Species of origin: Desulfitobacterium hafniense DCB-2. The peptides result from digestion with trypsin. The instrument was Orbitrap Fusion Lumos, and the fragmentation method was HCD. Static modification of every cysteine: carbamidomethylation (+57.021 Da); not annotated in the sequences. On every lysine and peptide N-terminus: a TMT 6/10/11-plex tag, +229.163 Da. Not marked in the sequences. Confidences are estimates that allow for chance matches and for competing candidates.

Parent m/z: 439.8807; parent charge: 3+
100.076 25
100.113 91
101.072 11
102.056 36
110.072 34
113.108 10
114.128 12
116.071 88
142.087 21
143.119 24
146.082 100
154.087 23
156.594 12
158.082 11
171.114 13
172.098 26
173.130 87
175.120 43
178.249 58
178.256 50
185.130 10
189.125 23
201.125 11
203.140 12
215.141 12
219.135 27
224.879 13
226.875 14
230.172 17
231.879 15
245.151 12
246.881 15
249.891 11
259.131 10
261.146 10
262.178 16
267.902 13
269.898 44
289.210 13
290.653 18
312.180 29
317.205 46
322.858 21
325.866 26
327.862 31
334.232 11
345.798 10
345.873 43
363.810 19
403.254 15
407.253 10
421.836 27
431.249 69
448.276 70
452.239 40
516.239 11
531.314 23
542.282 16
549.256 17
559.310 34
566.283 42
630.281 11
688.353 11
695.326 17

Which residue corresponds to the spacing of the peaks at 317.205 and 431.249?
Taking the difference yields 114.044, in agreement with asparagine (N), residue mass 114.043.

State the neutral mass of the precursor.
The neutral mass is 1316.620 Da, from (m/z − 1.00728) × 3.

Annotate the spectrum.
y1 +R at 175.120, y2 +H at 312.180, y2^2+ at 156.594, y4 +GM[Oxidation] at 516.239, y5 +N at 630.281, b1 +S at 317.205, b2 +N at 431.249, b3 +Q at 559.310, b4 +E at 688.353, y4-CH4SO at 452.239, y5-CH4SO at 566.283, y6-CH4SO at 695.326, b3-NH3 at 542.282, a1 at 289.210, a2 at 403.254, a3 at 531.314, Imm-Q at 101.072, Imm-E at 102.056, Imm-H at 110.072, whole tag at 230.172

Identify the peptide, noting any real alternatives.
SNQENGM[Oxidation]HR
Confidence in the match: secure, 99%

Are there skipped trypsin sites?
None present.

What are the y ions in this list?
y1, y2, y4 and y5.

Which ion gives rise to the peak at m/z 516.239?
The ion y4 accounts for m/z 516.239: the last 4 residues (GMHR), charge 1+.